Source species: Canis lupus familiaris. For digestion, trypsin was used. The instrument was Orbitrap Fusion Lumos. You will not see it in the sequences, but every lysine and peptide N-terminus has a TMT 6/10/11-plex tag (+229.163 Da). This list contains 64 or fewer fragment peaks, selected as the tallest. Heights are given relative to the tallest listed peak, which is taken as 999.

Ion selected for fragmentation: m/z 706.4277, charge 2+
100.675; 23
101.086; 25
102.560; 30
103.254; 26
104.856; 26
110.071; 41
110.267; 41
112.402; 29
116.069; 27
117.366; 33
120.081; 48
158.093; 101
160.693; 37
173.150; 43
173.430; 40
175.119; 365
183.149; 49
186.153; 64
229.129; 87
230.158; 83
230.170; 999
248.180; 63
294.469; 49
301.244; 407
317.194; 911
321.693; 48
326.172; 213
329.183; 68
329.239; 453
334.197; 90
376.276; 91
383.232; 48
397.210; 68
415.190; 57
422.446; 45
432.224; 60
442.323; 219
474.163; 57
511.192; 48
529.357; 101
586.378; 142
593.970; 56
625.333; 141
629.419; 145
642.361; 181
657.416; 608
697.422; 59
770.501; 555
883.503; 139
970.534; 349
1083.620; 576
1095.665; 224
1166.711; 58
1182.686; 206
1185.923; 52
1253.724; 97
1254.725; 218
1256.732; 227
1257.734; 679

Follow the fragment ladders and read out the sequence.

In neutral form, the 2+ precursor at m/z 706.4277 has a mass of 1410.841 Da.

Starting from water plus a proton (19.018), the y series reads from the C-terminus:
y1 175.119: +156.101 = R
y3 317.194: +142.075 = maybe A + A
y4 432.224: +115.030 = D
y6 642.361: +210.137 = a gap that fits L/I + P (order open)
y 883.503: +241.142 = a gap that fits L/I + Q (order open)
y 970.534: +87.031 = S
y 1083.620: +113.086 = L/I
Remainder from the last y ion to MH+: 328.23 = V with the terminal +229.16

With a proton (1.007) as the starting point, the b ladder from the N-terminus reads:
b1 329.239: +328.232 = V with the terminal +229.16
b2 442.323: +113.084 = L/I
b3 529.357: +87.034 = S
b4 586.378: +57.021 = G
b5 657.416: +71.038 = A
b6 770.501: +113.085 = L/I
b 1095.665: +325.164 = an open gap
b 1166.711: +71.046 = A
Gap between the last b ion and the whole peptide (MH+, less water): 227.13 = a gap that fits A + R, or L/I + N, or Q + V (order open)

Joining the ladders at b 1166.711 and y 175.119: 71.03 = A

Putting the steps together: VLSGAL<gap 210.137>DAAR. This is not a full sequence. Read L as L or I.

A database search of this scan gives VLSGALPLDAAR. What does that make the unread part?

PL accounts for the 210.137 gap (calc. 210.137).
Its calculated mass is 1410.840 Da, and the precursor gives 1410.841.

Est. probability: 99%
What each peak is: {"y1-NH3": 158.093, "y1": 175.119, "y2-NH3": 229.129, "cleaved tag": 230.170, "a1": 301.244, "y3": 317.194, "internal-PLD": 326.172, "internal-LSGA": 329.183, "b1": 329.239, "internal-PLDA": 397.210, "y4-NH3": 415.190, "y4": 432.224, "b2": 442.323, "b3": 529.357, "b4": 586.378, "y6-NH3": 625.333, "a5": 629.419, "y6": 642.361, "b5": 657.416, "prec-H2O++": 697.422, "b6": 770.501, "y9": 883.503, "y10": 970.534, "y11": 1083.620, "b9": 1095.665, "b10": 1166.711}